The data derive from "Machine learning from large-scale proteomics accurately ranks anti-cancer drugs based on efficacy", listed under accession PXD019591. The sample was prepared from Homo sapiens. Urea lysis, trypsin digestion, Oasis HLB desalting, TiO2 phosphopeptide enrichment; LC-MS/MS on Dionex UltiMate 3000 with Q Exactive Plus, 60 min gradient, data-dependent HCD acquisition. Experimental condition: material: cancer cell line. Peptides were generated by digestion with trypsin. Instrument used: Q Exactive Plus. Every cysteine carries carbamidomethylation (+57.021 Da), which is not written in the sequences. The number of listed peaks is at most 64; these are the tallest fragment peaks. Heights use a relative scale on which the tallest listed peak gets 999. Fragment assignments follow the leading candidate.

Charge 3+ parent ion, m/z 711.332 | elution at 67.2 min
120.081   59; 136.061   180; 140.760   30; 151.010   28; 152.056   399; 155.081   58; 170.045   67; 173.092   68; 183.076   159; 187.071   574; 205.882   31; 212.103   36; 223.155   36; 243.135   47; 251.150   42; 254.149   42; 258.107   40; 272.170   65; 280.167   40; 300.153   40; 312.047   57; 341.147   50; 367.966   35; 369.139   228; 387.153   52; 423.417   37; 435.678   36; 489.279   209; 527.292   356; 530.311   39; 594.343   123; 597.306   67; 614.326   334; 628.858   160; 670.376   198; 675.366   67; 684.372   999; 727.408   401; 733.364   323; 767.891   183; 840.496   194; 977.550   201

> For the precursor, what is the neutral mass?
2130.974 Da, where the mass equals 3 times (m/z − 1.00728).

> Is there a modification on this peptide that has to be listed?
Yes, it carries phosphorylation on T7 and phosphorylation on S8.

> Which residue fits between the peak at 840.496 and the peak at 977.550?
Taking the difference yields 137.054, in agreement with histidine (H), residue mass 137.059.

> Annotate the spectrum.
  272.170 y2
  527.292 y5
  614.326 y6
  727.408 y7
  840.496 y8
  977.550 y9
  489.279 y9 2+
  594.343 y11 2+
  258.107 b3
  387.153 b4
  597.306 y6-NH3
  628.858 y12-H3PO4 2+
  767.891 y14-H3PO4 2+
  183.076 b2-H2O
  369.139 b4-H2O
  173.092 a2
  155.081 int(PG)
  187.071 int(GE)
  223.155 int(LH-CO)
  243.135 int(EL)
  251.150 int(LH)
  300.153 int(GEL)

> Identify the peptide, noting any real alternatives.
1. EAGELPT(ph)S(ph)PLHLLSPGTPR (confidence 0.99)